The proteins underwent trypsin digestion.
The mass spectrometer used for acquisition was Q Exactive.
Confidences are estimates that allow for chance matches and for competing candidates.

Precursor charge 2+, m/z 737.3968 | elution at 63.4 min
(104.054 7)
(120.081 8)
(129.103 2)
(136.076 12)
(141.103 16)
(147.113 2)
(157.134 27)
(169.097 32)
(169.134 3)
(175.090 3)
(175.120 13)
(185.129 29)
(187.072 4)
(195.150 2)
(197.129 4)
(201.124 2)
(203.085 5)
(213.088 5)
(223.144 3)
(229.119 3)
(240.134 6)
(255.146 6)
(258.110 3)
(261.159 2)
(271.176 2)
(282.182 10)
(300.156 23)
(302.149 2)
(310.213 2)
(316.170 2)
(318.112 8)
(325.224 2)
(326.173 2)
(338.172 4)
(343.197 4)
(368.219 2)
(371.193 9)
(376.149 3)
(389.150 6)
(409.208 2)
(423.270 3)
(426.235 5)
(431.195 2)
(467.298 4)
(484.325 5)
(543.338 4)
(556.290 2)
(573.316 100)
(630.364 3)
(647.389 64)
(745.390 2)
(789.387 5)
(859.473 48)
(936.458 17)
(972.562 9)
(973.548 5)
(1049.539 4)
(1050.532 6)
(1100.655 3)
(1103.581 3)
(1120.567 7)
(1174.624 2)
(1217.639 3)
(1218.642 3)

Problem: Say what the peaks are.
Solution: 647.389 y5; 859.473 y7; 185.129 b2; 157.134 a2; 300.156 b3; 175.120 y1; 136.076 immonium Y; 371.193 b4; 972.562 y8; 318.112 DAM internal; 104.054 immonium M; 203.085 AM internal; 213.088 PD internal; 484.325 y4; 197.129 PV internal; 467.298 y4-17; 187.072 DA internal; 343.197 a4; 376.149 PDY internal; 169.134 PV-28 internal; 630.364 y5-17; 175.090 AM-28 internal; 229.119 LD internal; 201.124 LD-28 internal; 1174.624 y10; 271.176 y2-17; 431.195 LDAM internal; 745.390 y6-17; 326.173 LPD internal; 310.213 PVI internal; 316.170 AML internal

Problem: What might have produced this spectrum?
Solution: ALDAMLPDYPVIR [confident]
Looks chimeric with: LAAPAIFTDPGFPR/2 at m/z 736.90, with 573.316 y5; 789.387 y7; 936.458 y8; 1049.539 y9; 1217.639 y11